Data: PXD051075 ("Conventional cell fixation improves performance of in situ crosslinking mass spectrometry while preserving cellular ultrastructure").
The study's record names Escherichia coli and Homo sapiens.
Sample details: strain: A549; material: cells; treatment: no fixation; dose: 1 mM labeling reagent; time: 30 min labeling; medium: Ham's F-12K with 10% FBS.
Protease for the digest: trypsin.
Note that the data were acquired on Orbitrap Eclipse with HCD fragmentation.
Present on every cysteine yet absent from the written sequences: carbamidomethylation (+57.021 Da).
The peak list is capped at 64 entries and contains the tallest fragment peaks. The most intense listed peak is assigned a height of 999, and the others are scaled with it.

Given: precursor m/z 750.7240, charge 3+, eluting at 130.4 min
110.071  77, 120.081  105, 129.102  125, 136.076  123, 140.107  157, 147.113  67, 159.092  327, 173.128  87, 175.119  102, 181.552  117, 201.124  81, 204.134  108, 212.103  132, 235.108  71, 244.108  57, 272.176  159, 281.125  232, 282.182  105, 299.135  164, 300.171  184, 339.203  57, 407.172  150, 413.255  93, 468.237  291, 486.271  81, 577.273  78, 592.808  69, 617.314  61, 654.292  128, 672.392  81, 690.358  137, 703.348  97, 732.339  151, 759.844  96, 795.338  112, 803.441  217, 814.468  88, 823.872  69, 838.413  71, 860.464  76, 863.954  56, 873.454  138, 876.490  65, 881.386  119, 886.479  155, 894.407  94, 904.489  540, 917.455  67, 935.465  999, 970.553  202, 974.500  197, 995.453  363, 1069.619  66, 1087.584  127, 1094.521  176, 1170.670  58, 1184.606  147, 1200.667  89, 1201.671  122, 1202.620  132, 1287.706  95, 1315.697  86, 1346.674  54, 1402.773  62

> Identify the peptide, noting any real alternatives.
QRYEILTPNSIPK(prop)GFMDGK 0.90

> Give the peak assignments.
imm(F) at 120.081, y1-H2O at 129.102, imm(Y) at 136.076, y1 at 147.113, int. SI-CO at 173.128, int. SI at 201.124, y2 at 204.134, int. PN at 212.103, int. PK(prop) at 282.182, y5++ at 299.135, int. PK(prop)G at 339.203, y8++ at 468.237, int. PK(prop)GF at 486.271, b4 at 577.273, b10-H2O++ at 592.808, int. PK(prop)GFM at 617.314, y6 at 654.292, b5 at 690.358, int. PK(prop)GFMD at 732.339, b6 at 803.441, y7 at 838.413, a7 at 876.490, b7-H2O at 886.479, b7 at 904.489, y8-H2O at 917.455, y8 at 935.465, y17-H2O++ at 974.500, b10-H2O at 1184.606, b10 at 1202.620, a11 at 1287.706, b11 at 1315.697, y12 at 1346.674

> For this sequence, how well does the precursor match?
The computed m/z is 750.7244; the error is therefore -0.6 ppm.

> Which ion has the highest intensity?
For m/z 935.465, the assignment is y8: the last 8 residues (PKGFMDGK), charge 1+.

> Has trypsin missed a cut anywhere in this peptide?
Yes: after R2 (1 in all).